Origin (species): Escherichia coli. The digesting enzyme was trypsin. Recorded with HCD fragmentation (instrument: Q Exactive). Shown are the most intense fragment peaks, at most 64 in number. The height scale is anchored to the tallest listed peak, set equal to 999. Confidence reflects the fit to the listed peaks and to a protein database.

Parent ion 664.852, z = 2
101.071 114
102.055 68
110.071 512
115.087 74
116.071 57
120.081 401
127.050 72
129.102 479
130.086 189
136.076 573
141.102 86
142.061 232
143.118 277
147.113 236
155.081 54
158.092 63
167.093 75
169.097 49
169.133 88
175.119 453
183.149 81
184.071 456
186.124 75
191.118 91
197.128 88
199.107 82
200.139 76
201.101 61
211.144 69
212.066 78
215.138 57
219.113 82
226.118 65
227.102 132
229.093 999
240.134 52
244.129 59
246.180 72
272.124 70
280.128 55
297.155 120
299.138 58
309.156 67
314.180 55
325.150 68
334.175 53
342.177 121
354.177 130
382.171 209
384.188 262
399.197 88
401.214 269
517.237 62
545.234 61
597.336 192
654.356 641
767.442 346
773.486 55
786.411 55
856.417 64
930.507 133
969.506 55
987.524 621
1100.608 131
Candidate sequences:
* [+57.0215]-GNIGYIGPVPER	50%
* another sequence or form	50%
Explained peaks:
102.055 → Imm-E
136.076 → Imm-Y
155.081 → internal GP
158.092 → y(1)-17
169.133 → internal PV-28
175.119 → y(1)
197.128 → internal PV
199.107 → internal PE-28
201.101 → a(2)
212.066 → b(2)-17
227.102 → internal PE
229.093 → b(2)
314.180 → a(3)
325.150 → b(3)-17
334.175 → internal IGY
342.177 → b(3)
382.171 → b(4)-17
384.188 → y(3)-17
399.197 → b(4)
401.214 → y(3)
545.234 → b(5)-17
597.336 → y(5)
654.356 → y(6)
767.442 → y(7)
930.507 → y(8)
969.506 → y(9)-18
987.524 → y(9)
1100.608 → y(10)